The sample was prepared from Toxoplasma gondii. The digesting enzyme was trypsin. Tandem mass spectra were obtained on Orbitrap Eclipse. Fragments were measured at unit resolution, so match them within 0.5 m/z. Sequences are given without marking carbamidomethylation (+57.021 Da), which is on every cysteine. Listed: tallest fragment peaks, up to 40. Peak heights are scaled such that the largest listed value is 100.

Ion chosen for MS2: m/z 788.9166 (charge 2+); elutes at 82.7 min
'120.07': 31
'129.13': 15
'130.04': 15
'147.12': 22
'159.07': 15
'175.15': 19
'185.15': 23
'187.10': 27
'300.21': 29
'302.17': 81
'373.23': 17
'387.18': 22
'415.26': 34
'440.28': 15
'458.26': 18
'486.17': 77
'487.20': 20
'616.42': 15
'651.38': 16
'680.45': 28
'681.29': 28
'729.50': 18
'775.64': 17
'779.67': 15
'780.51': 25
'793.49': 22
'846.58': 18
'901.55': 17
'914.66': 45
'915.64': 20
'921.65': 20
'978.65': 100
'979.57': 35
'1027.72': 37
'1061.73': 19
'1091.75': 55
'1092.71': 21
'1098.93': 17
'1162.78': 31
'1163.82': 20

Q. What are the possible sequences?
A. DADLALGQLSSM[Oxidation]LVK (99%)

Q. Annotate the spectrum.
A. 147.12 (y1); 680.45 (y6); 793.49 (y7); 921.65 (y8); 978.65 (y9); 1091.75 (y10); 1162.78 (y11); 187.10 (b2); 302.17 (b3); 415.26 (b4); 486.17 (b5); 129.13 (y1-H2O); 159.07 (a2); 387.18 (a4); 458.26 (a5); 487.20 (b5 M+1); 979.57 (y9 M+1); 1092.71 (y10 M+1); 1163.82 (y11 M+1)

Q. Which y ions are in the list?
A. y1, y6, y7, y8, y9, y10 and y11.

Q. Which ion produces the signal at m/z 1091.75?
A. The m/z 1091.75 peak is y10, meaning the last 10 residues (LGQLSSMLVK), charge 1+.

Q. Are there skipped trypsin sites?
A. No site was missed.